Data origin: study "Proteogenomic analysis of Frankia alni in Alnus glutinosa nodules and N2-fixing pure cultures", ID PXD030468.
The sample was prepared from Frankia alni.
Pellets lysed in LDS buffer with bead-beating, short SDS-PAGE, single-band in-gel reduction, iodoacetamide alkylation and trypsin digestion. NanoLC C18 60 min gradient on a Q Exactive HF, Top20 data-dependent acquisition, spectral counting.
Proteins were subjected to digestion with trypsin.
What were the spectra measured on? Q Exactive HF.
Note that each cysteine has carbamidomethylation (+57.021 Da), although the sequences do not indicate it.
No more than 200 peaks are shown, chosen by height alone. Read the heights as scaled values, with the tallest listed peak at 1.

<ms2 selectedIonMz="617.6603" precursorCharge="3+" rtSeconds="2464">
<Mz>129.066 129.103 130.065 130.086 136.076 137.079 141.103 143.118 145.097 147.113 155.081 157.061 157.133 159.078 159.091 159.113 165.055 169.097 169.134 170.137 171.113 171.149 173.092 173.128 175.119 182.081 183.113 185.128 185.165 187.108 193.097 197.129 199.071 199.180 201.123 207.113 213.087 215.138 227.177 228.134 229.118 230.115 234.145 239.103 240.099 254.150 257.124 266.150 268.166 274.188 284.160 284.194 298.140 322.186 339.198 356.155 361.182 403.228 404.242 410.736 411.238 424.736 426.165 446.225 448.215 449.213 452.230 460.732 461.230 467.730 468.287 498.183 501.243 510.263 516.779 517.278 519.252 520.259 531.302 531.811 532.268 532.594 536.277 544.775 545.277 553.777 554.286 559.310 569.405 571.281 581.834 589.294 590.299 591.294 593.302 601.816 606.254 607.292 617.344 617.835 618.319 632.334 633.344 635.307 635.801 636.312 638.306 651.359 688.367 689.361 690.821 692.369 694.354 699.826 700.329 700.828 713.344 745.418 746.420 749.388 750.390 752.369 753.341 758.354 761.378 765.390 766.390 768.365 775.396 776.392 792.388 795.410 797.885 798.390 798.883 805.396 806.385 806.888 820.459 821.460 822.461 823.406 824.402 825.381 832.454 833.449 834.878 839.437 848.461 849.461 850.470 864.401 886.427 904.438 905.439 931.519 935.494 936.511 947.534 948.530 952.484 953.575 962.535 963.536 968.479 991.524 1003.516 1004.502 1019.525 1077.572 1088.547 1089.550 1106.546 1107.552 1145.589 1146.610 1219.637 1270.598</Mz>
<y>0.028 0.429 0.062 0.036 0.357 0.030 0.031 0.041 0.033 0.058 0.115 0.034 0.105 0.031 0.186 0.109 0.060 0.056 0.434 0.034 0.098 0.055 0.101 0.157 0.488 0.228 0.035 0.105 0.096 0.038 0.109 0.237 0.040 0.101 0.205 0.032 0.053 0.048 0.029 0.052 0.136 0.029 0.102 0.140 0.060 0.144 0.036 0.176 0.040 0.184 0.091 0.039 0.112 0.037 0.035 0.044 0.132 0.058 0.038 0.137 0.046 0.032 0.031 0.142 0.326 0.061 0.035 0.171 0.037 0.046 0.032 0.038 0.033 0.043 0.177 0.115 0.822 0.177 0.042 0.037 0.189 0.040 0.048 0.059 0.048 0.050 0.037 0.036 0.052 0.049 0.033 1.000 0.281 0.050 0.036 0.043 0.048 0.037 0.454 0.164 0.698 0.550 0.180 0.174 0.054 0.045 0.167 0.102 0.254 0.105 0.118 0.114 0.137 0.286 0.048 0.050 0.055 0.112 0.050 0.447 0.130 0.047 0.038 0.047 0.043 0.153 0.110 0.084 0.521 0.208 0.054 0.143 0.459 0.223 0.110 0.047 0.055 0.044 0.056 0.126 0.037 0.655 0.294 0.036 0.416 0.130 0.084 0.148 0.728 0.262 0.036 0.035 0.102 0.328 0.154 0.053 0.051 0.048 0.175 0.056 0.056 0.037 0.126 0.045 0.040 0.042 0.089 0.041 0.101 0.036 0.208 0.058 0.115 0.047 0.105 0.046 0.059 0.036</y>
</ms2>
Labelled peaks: y1 +R (175.119) | y3 +AD (361.182) | y4 +S (448.215) | y5 +A (519.252) | y6 +L (632.334) | y7 +L (745.418) | y8 +S (832.454) | y9 +V (931.519) | b8 (752.369) | b9 +A (823.406) | b10(2+) +P (460.732) | b11 +V (1019.525) | b11(2+) (510.263) | b12 +S (1106.546) | b12(2+) (553.777) | b13 +L (1219.637) | y5-H2O (501.243) | b9-H2O (805.396) | b9-NH3 (806.385) | b12-H2O (1088.547) | b12-H2O(2+) (544.775) | b13-NH3(2+) (601.816) | a9 (795.410) | a11 (991.524) | internal ASA (230.115) | internal PVS-H2O (266.150) | internal APV (268.166) | internal PVS (284.160) | b10(2+)+i (461.230) | y5+i (520.259) | b12-H2O(2+)+i (545.277) | y7+i (746.420) | b9+i (824.402) | b12-H2O+i (1089.550) | b12+i (1107.552)
Best hit: GDAPRPASAPVSLLASADR, secure
Modifications: none | Theoretical neutral mass: 1849.9646 Da | Intensity explained: 25% | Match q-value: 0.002 | Observed mass: 1849.959 Da